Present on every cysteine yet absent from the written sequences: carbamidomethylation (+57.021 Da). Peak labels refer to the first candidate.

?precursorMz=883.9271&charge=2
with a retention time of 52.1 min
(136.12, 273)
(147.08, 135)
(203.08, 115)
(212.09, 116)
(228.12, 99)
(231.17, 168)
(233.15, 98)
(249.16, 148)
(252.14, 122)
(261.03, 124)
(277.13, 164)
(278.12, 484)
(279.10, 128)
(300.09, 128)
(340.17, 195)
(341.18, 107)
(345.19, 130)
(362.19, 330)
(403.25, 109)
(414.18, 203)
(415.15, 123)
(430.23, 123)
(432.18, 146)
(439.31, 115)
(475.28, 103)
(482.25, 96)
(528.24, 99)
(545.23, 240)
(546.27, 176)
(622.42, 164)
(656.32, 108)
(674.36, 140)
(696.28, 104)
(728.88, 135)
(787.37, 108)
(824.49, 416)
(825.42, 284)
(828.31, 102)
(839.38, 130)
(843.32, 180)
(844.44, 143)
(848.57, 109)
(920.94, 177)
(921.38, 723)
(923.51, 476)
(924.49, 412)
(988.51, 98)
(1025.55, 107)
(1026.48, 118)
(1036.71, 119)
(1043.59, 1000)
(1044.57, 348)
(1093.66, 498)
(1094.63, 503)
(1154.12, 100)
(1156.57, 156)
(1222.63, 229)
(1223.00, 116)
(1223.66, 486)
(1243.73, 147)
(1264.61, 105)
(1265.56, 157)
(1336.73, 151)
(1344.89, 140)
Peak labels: 1093.66 = y10; 923.51 = y8; 824.49 = y7; 362.19 = y3; 825.42 = y7 iso1; 545.23 = b5; 1222.63 = y11; 414.18 = b4-H2O; 231.17 = b2; 622.42 = y5; 432.18 = b4; 674.36 = b6; 147.08 = y1; 345.19 = y3-NH3; 300.09 = b3-H2O; 1036.71 = y9; 203.08 = a2; 656.32 = b6-H2O; 1264.61 = a12; 475.28 = y4; 528.24 = b5-NH3
Possible peptides:
- DDSNLEGIVSDFISQK [very strong, 99%]
Mods: none | Monoisotopic mass: 1765.8370 Da | Precursor mass error: +1.5 ppm | Intensity explained: 33% | Bonds covered: 11 of 15 | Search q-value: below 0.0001 | Taxon: Nitrosopumilus maritimus | Precursor neutral mass: 1765.840 Da | Residues whose order the peaks leave open: S3-N4, S10-D11, S14-Q15

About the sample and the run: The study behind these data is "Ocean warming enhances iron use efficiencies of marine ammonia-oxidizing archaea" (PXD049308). The biological source of the sample is Nitrosopumilus maritimus SCM1. Experimental condition: strain: SCM1; material: whole cells; medium: trace metal clean medium with 1 mM ammonia. Digestion: trypsin. These spectra were measured on Orbitrap Fusion. MS2 resolution: low (0.5 m/z tolerance).